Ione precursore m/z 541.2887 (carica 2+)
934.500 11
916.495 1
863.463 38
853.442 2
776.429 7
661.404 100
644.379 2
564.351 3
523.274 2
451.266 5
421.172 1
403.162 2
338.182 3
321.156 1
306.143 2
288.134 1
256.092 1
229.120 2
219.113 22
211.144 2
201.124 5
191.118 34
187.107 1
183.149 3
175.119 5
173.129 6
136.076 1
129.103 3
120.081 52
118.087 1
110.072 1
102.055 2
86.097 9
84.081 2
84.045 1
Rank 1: FASDPILYR
Probability correct: 0.99
Other contenders: n/a
Mods: none | Mass error: +2.3 ppm | Matched intensity: 91% | Bond coverage: 8 of 8 | Measured neutral mass: 1080.563 Da | Order not fixed by the main ion series: none
Peak identities:
86.097,imm(L/I)
120.081,imm(F)
136.076,imm(Y)
175.119,y1
183.149,int PI-CO
191.118,a2
211.144,int PI
219.113,b2
288.134,b3-H2O
306.143,b3
321.156,y2-NH3
338.182,y2
403.162,b4-H2O
421.172,b4
451.266,y3
564.351,y4
644.379,y5-NH3
661.404,y5
776.429,y6
863.463,y7
916.495,y8-H2O
934.500,y8

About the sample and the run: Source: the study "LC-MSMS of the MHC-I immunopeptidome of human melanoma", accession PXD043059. Biological source: Homo sapiens. Conditions of this sample: extract: MHC class I immunoprecipitated peptides. No protease step here; the peptides were measured undigested. The measurements were made on orbitrap.